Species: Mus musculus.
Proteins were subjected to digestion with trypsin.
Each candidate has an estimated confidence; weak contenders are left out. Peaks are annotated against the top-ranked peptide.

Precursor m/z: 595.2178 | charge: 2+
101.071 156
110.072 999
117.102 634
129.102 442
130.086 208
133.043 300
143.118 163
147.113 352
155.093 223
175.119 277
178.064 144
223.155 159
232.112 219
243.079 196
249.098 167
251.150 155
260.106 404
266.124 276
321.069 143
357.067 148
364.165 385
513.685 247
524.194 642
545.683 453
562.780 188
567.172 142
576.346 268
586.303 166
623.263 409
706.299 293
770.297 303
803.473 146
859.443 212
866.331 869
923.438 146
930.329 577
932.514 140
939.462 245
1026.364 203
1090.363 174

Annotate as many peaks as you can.
m/z 147.113: y1
m/z 364.165: y3
m/z 524.194: y4
m/z 623.263: y5
m/z 770.297: y6
m/z 930.329: y7
m/z 1090.363: y8
m/z 545.683: y8^2
m/z 260.106: b2
m/z 567.172: b4
m/z 129.102: y1-18
m/z 130.086: y1-17
m/z 706.299: y6-64
m/z 866.331: y7-64
m/z 1026.364: y8-64
m/z 513.685: y8-64^2
m/z 232.112: a2
m/z 133.043: immonium C(cam)

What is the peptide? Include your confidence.
VC[Carbamidomethyl]C[Carbamidomethyl]M[Oxidation]VC[Carbamidomethyl]GC[Carbamidomethyl]K
Certainty: very strong
Competing matches: none

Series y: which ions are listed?
y1, y3, y4, y5, y6, y7 and y8.

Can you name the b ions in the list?
b2 and b4.